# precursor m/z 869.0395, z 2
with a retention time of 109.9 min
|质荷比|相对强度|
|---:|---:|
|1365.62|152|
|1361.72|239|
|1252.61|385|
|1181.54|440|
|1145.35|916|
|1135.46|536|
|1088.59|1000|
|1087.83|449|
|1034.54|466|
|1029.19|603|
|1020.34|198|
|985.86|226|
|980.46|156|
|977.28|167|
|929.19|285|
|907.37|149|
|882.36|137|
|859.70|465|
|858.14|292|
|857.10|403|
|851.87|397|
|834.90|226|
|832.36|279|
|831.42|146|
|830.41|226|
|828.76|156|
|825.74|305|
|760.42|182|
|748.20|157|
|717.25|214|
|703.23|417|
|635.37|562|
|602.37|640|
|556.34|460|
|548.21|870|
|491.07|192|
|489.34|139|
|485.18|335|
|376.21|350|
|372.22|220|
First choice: [TMT6plex]-AALAFGFLDLLK[TMT6plex]
Confidence: near certain
Calculated monoisotopic mass: 1736.0642 Da; Precursor error: +0.1 ppm; Cleavages seen: 9 of 11; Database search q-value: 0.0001; Protein match: Integrator complex subunit 14 (Ints14, Q8R3P6); Residues: 443-454; Species: Mus musculus; Observed mass: 1736.064 Da; Order not shown by the fragments: A1-A2
Fragment assignments:
372.22 b2
376.21 y1
485.18 b3
489.34 y2 or y6^2
556.34 b4
602.37 y3
703.23 b5
717.25 y4
760.42 b6
830.41 y5
831.42 y5 M+1
859.70 p-18^2
907.37 b7
1034.54 y7
1135.46 b9
1181.54 y8
1252.61 y9
1361.72 b11
1365.62 y10

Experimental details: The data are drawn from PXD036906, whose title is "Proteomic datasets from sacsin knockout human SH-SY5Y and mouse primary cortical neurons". Species of origin: Mus musculus. The proteins underwent trypsin digestion. Peptide fragmentation: CID. Fragment masses are of low resolution, good to about 0.5 m/z.